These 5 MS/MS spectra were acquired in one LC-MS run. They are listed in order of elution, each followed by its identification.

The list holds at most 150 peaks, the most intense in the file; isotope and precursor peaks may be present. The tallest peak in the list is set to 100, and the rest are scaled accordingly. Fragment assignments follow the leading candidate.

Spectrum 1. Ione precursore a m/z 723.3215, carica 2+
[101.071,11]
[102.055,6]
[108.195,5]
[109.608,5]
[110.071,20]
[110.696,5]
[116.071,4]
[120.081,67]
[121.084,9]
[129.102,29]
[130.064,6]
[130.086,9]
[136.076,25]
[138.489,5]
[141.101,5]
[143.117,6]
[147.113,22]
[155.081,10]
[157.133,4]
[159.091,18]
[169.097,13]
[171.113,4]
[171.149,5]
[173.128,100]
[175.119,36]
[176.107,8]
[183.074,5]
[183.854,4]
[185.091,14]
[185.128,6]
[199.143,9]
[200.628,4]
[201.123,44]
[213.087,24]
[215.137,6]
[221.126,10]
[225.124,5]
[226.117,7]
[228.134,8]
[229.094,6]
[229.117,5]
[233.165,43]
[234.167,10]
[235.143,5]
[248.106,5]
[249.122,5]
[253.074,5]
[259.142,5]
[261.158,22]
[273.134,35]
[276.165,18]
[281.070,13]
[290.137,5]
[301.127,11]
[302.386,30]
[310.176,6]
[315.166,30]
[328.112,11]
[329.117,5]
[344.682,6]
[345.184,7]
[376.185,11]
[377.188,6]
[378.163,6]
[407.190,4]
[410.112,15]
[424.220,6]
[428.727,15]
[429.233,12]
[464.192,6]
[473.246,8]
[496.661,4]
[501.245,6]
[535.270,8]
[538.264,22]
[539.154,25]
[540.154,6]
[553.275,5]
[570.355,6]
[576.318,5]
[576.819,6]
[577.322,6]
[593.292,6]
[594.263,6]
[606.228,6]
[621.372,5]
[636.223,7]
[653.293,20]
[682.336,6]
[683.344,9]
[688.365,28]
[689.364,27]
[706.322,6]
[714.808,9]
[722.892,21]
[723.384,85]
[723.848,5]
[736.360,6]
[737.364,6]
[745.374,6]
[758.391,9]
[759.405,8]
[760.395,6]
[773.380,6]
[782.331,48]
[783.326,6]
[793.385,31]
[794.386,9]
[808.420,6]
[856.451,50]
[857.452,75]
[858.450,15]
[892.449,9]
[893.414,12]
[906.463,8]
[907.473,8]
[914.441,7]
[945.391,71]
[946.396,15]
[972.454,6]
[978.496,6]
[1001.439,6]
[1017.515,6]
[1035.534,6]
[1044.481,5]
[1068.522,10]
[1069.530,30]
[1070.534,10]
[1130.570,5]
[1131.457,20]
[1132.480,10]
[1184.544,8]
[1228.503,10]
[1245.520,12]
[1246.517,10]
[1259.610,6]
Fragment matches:
147.113: y1
310.176: y2
424.220: y3
538.264: y4
653.293: y5
782.331: y6
945.391: y7
1245.520: y9
201.123: b2
315.166: b3
501.245: b4
129.102: y1-H2O
130.086: y1-NH3
407.190: y3-NH3
464.192: y7-H2O(2+)
1228.503: y9-NH3
173.128: a2
714.808: p-NH3(2+)
102.055: imm E
136.076: imm Y
159.091: imm W
783.326: y6 isotope
946.396: y7 isotope
1246.517: y9 isotope
Top hit: SLNWYEDNNYK
Estimated confidence: 99%
Molecular formula: C65H88N16O22
Precursor mass error: +1.8 ppm
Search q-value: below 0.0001
Probable second peptide in the scan: FLDPDPAPSTLDR [z=2] - y1 175.119, b2 261.158, b3 376.185, b4 473.246, y6 688.365, y7 759.405, y8 856.451, y10 1068.522

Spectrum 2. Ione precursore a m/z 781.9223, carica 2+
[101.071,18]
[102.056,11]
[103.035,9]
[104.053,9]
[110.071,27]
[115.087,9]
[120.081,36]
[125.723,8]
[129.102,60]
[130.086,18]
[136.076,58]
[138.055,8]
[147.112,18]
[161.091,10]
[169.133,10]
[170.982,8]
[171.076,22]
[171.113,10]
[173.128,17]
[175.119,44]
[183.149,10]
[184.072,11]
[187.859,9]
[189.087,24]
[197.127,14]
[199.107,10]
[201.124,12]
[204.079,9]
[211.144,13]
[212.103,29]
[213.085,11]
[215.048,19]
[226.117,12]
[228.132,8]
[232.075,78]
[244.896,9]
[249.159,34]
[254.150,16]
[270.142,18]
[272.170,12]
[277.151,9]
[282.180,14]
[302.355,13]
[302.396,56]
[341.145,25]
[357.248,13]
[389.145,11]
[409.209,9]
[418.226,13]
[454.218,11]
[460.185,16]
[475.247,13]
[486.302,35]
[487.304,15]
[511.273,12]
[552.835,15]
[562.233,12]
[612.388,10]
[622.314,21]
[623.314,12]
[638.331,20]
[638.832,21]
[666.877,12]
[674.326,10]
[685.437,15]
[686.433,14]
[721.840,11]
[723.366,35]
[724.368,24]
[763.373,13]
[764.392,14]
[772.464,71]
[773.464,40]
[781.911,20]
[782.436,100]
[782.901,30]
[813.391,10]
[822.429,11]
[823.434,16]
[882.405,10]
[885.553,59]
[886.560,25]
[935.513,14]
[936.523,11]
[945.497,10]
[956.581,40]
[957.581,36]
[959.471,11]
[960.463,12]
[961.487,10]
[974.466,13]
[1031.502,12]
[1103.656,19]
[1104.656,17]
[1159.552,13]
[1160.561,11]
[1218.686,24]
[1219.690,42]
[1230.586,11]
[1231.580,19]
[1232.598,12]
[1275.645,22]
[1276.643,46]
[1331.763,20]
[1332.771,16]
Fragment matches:
175.119: y1
486.302: y4
685.437: y6
772.464: y7
885.553: y8
956.581: y9
1103.656: y10
1218.686: y11
1331.763: y12
232.075: b2
460.185: b4
204.079: a2
781.911: p(2+)
389.145: int(C[Carbamidomethyl]ID)
120.081: imm F
487.304: y4 isotope
773.464: y7 isotope
886.560: y8 isotope
957.581: y9 isotope
1104.656: y10 isotope
1332.771: y12 isotope
Top hit: AC[Carbamidomethyl]IDFAISAKPLTR
Estimated confidence: 99%
Molecular formula: C69H115N19O20S
Precursor mass error: +0.9 ppm
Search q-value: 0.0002

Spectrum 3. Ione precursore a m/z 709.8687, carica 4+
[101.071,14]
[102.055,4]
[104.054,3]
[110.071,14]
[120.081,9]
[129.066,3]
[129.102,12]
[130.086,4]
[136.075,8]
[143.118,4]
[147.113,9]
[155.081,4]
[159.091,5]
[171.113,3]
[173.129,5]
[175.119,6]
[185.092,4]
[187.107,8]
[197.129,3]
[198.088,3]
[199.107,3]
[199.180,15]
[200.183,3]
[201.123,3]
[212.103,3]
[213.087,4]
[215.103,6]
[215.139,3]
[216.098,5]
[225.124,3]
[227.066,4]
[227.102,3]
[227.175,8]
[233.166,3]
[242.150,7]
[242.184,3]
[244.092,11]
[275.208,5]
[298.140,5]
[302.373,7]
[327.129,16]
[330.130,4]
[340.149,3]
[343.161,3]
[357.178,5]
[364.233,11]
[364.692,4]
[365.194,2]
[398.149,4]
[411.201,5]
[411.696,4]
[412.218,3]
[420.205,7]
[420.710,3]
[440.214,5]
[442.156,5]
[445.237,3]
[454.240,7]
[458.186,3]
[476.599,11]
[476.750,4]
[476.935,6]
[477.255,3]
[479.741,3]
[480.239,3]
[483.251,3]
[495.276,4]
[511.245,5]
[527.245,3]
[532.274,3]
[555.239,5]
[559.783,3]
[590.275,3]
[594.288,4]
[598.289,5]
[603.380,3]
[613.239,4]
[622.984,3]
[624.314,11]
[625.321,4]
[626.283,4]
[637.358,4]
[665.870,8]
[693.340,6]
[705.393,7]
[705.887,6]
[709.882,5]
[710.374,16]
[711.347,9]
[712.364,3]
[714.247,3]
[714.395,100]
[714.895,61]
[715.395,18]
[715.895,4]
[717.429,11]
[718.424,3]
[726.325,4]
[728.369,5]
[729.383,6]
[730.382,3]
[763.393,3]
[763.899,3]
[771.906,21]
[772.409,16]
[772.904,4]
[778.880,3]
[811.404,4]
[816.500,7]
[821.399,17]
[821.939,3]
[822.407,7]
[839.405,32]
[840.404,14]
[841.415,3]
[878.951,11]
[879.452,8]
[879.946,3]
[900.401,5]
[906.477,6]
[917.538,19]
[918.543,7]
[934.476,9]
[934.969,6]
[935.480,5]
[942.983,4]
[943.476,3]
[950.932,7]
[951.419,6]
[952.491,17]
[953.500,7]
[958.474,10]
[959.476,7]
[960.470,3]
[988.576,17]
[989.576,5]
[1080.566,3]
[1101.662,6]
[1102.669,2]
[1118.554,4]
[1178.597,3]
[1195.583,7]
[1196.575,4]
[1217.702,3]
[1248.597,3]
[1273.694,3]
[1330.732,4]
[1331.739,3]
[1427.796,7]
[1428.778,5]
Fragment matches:
147.113: y1
275.208: y2
603.380: y5
717.429: y6
816.500: y7
917.538: y8
988.576: y9
1101.662: y10
1273.694: y12
637.358: y12(2+)
1330.732: y13
665.870: y13(2+)
1427.796: y14
714.395: y14(2+)
476.599: y14(3+)
771.906: y15(2+)
878.951: y17(2+)
942.983: y18(2+)
227.175: b2
364.233: b3
495.276: b4
624.314: b5
839.405: b7
420.205: b7(2+)
952.491: b8
476.750: b8(2+)
1080.566: b9
1195.583: b10
598.289: b10(2+)
129.102: y1-H2O
130.086: y1-NH3
763.393: y15-NH3(2+)
693.340: b6-H2O
821.399: b7-H2O
411.201: b7-H2O(2+)
411.696: b7-NH3(2+)
934.476: b8-H2O
532.274: b9-NH3(2+)
199.180: a2
811.404: a7
155.081: int(PG)
173.129: int(TV-CO)
185.092: int(DP-CO)
187.107: int(DV-CO)
198.088: int(SQ-H2O)
201.123: int(TV)
212.103: int(PGG)
213.087: int(DP)
215.103: int(DV)
216.098: int(SQ)
242.150: int(QL)
242.184: int(LK)
244.092: int(QD)
327.129: int(DPGG)
330.130: int(DVD)
343.161: int(QDV)
357.178: int(LQD)
398.149: int(HME)
440.214: int(PGGDL)
458.186: int(QDVD)
511.245: int(PGGDLA)
101.071: imm Q
102.055: imm E
104.054: imm M
110.071: imm H
200.183: a2 isotope
420.710: b7(2+) isotope
476.935: y14(3+) isotope
477.255: b8(2+) isotope
625.321: b5 isotope
714.895: y14(2+) isotope
715.395: y14(2+) 2nd isotope
715.895: y14(2+) 3rd isotope
718.424: y6 isotope
763.899: y15-NH3(2+) isotope
772.409: y15(2+) isotope
772.904: y15(2+) 2nd isotope
822.407: b7-H2O isotope
840.404: b7 isotope
841.415: b7 2nd isotope
879.452: y17(2+) isotope
879.946: y17(2+) 2nd isotope
918.543: y8 isotope
935.480: b8-H2O isotope
943.476: y18(2+) isotope
953.500: b8 isotope
989.576: y9 isotope
1102.669: y10 isotope
1196.575: b10 isotope
1331.739: y13 isotope
1428.778: y14 isotope
Top hit: LLHMESQLQDVDPGGDLATVNSQLKK
Estimated confidence: 99%
Molecular formula: C121H202N34O42S
Precursor mass error: +0.7 ppm
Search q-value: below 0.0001

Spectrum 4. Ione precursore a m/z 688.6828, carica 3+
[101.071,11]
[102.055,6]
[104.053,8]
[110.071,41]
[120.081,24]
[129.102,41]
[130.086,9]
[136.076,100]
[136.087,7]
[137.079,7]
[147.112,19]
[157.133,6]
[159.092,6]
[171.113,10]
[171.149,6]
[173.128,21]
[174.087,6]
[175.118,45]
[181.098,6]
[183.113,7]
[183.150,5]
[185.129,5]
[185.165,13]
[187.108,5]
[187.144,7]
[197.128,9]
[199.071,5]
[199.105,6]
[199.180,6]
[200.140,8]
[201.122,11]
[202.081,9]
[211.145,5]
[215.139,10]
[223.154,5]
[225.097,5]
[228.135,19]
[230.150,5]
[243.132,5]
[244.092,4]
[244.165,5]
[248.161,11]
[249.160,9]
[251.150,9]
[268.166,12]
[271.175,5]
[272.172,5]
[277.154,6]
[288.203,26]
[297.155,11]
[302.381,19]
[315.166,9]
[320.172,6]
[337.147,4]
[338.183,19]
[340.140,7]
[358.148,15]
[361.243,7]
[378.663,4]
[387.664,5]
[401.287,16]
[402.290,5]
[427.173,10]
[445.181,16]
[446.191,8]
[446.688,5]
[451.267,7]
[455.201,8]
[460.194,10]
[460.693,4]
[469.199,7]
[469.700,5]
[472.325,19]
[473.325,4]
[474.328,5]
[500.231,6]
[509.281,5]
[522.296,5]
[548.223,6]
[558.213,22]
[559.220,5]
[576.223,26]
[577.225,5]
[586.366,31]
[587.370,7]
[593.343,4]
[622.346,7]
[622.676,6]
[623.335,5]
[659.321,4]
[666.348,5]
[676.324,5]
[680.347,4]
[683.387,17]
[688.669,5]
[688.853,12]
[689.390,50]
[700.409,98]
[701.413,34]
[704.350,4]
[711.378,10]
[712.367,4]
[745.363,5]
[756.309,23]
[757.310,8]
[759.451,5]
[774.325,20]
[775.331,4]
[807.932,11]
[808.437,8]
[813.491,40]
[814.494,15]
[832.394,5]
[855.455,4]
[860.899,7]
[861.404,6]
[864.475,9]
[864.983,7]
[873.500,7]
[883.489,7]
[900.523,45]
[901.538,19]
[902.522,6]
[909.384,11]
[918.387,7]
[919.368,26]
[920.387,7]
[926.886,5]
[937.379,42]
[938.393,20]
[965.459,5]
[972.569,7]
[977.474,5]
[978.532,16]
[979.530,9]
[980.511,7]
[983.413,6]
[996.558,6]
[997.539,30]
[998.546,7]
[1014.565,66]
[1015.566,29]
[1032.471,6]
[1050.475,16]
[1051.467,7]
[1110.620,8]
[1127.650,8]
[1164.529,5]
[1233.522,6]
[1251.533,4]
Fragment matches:
175.118: y1
288.203: y2
401.287: y3
472.325: y4
586.366: y5
700.409: y6
813.491: y7
900.523: y8
1014.565: y9
1127.650: y10
358.148: b3
445.181: b4
576.223: b5
774.325: b7
387.664: b7(2+)
937.379: b8
469.199: b8(2+)
1050.475: b9
1251.533: b11
271.175: y2-NH3
683.387: y6-NH3
883.489: y8-NH3
996.558: y9-H2O
997.539: y9-NH3
1110.620: y10-NH3
340.140: b3-H2O
427.173: b4-H2O
558.213: b5-H2O
756.309: b7-H2O
378.663: b7-H2O(2+)
919.368: b8-H2O
460.194: b8-H2O(2+)
1032.471: b9-H2O
1233.522: b11-H2O
548.223: a5
909.384: a8
157.133: int(AI-CO)
171.113: int(PT-CO)
173.128: int(SL-CO)
174.087: int(NS-CO)
181.098: int(PT-H2O)
183.113: int(SL-H2O)
185.129: int(AI)
199.105: int(PT)
200.140: int(LN-CO)
201.122: int(SL)
202.081: int(NS)
225.097: int(HS)
228.135: int(LN)
249.160: int(YL-CO)
277.154: int(YL)
297.155: int(LNS-H2O)
315.166: int(LNS)
676.324: int(PTYLNS)
104.053: imm M
110.071: imm H
136.076: imm Y
137.079: imm Y isotope
402.290: y3 isotope
446.191: b4 isotope
460.693: b8-H2O(2+) isotope
469.700: b8(2+) isotope
473.325: y4 isotope
559.220: b5-H2O isotope
577.225: b5 isotope
587.370: y5 isotope
701.413: y6 isotope
757.310: b7-H2O isotope
775.331: b7 isotope
814.494: y7 isotope
901.538: y8 isotope
920.387: b8-H2O isotope
938.393: b8 isotope
998.546: y9-NH3 isotope
1015.566: y9 isotope
1051.467: b9 isotope
Top hit: GYHSMPTYLNSLNNAILR
Estimated confidence: 99%
Molecular formula: C91H142N26O27S
Precursor mass error: +0.4 ppm
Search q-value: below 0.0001

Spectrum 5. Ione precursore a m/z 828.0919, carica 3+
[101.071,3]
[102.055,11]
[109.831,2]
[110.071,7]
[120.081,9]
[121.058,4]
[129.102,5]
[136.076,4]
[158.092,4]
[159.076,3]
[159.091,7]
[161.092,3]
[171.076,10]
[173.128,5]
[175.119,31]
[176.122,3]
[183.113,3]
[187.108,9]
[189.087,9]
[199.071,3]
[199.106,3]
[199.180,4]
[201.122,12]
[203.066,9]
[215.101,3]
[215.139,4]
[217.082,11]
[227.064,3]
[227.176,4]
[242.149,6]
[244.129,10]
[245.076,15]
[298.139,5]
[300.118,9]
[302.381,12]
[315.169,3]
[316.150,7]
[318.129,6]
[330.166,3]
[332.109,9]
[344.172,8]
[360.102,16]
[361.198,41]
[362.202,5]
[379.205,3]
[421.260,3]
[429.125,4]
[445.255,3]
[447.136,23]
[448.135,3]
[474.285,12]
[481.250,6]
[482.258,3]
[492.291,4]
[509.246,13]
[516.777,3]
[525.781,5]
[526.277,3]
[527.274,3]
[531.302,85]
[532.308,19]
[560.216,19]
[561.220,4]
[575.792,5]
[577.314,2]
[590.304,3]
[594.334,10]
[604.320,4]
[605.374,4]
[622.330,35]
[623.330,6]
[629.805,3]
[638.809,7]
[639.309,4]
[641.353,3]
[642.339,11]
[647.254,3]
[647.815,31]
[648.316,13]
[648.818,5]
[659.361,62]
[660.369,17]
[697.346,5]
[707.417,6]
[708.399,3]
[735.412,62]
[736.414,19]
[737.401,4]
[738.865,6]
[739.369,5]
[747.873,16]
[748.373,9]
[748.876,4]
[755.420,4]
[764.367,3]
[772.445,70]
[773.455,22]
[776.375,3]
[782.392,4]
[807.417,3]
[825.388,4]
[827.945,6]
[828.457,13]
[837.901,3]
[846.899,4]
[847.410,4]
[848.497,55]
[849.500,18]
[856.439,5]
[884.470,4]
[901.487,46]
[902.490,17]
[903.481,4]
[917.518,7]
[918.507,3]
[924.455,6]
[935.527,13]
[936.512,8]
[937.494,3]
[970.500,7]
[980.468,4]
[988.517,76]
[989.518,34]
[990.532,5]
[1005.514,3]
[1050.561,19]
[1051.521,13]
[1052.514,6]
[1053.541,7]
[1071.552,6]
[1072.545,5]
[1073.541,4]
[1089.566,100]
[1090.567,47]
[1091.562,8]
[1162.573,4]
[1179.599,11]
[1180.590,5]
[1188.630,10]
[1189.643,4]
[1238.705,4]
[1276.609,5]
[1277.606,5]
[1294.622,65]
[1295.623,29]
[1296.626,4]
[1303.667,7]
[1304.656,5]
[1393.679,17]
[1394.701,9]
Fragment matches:
175.119: y1
361.198: y2
474.285: y3
531.302: y4
659.361: y5
772.445: y6
901.487: y7
988.517: y8
1089.566: y9
1188.630: y10
1303.667: y11
244.129: b3
315.169: b4
509.246: b6
622.330: b7
735.412: b8
848.497: b9
935.527: b10
1050.561: b11
525.781: b11(2+)
1179.599: b12
590.304: b12(2+)
1294.622: b13
647.815: b13(2+)
1393.679: b14
697.346: b14(2+)
747.873: b15(2+)
158.092: y1-NH3
344.172: y2-NH3
642.339: y5-NH3
755.420: y6-NH3
884.470: y7-NH3
970.500: y8-H2O
1071.552: y9-H2O
604.320: b7-H2O
917.518: b10-H2O
516.777: b11-H2O(2+)
1276.609: b13-H2O
638.809: b13-H2O(2+)
738.865: b15-H2O(2+)
782.392: b16-H2O(2+)
846.899: b17-H2O(2+)
481.250: a6
594.334: a7
707.417: a8
161.092: int(TS-CO)
171.076: int(TS-H2O)
173.128: int(LS-CO)
183.113: int(LS-H2O)
187.108: int(DV-CO)
189.087: int(TS)
199.071: int(SE-H2O)
199.180: int(LI-CO)
201.122: int(LS)
203.066: int(SD)
215.101: int(DV)
217.082: int(SE)
227.064: int(DE-H2O)
227.176: int(LI)
242.149: int(LQ)
245.076: int(DE)
298.139: int(LSD-H2O)
300.118: int(TSE-H2O)
316.150: int(LSD)
318.129: int(TSE)
330.166: int(SEL)
332.109: int(SDE)
360.102: int(DED)
379.205: int(AGHL)
421.260: int(GHLI)
447.136: int(SDED)
101.071: imm Q
102.055: imm E
110.071: imm H
159.091: imm W
176.122: y1 isotope
362.202: y2 isotope
448.135: int(SDED) isotope
482.258: a6 isotope
526.277: b11(2+) isotope
532.308: y4 isotope
623.330: b7 isotope
639.309: b13-H2O(2+) isotope
648.316: b13(2+) isotope
648.818: b13(2+) 2nd isotope
660.369: y5 isotope
736.414: b8 isotope
739.369: b15-H2O(2+) isotope
748.373: b15(2+) isotope
748.876: b15(2+) 2nd isotope
773.455: y6 isotope
847.410: b17-H2O(2+) isotope
849.500: b9 isotope
902.490: y7 isotope
903.481: y7 2nd isotope
918.507: b10-H2O isotope
989.518: y8 isotope
990.532: y8 2nd isotope
1072.545: y9-H2O isotope
1073.541: y9-H2O 2nd isotope
1090.567: y9 isotope
1091.562: y9 2nd isotope
1180.590: b12 isotope
1189.643: y10 isotope
1277.606: b13-H2O isotope
1295.623: b13 isotope
1296.626: b13 2nd isotope
1304.656: y11 isotope
1394.701: b14 isotope
Top hit: SGVAGHLILSDEDVTSELQGLWR
Estimated confidence: 99%
Molecular formula: C108H172N30O37
Precursor mass error: +1.6 ppm
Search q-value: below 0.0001

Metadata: The study covers Mus musculus and Rattus norvegicus. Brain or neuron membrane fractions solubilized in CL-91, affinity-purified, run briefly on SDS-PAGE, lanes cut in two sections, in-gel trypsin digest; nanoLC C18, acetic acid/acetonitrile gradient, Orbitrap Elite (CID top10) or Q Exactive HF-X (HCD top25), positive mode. Cleavage enzyme: trypsin. The spectra were recorded with HCD fragmentation.